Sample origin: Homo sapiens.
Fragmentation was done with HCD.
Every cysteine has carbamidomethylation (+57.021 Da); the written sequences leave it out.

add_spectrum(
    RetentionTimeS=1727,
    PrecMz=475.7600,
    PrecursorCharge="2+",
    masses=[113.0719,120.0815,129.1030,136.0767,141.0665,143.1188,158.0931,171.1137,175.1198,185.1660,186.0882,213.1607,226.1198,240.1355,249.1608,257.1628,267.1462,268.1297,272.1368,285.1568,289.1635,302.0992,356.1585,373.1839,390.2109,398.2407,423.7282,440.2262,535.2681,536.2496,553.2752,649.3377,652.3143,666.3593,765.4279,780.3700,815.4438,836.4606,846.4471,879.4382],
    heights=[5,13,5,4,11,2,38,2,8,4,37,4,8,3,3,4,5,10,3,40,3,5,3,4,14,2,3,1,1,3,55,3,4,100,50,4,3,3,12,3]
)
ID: NAVLYTNR - 0.99
PTMs: none
Elemental formula: C41H67N13O13
Monoisotopic mass: 949.4981 Da
Precursor mass error: +7.7 ppm
Matched intensity: 83%
Bond coverage: 7 of 7
From protein: Tetratricopeptide repeat protein 4 (TTC4, O95801)
Measured neutral mass: 949.505 Da
Explained peaks: imm. Y (136.0767), int AV-CO (143.1188), a2 (158.0931), int AV (171.1137), y1 (175.1198), int VL-CO (185.1660), b2 (186.0882), int VL (213.1607), a3 (257.1628), b3-H2O (267.1462), b3-NH3 (268.1297), y2-NH3 (272.1368), b3 (285.1568), y2 (289.1635), y3-NH3 (373.1839), y3 (390.2109), b4 (398.2407), y4-H2O (535.2681), y4-NH3 (536.2496), y4 (553.2752), y5-NH3 (649.3377), y5 (666.3593), y6 (765.4279), y7 (836.4606)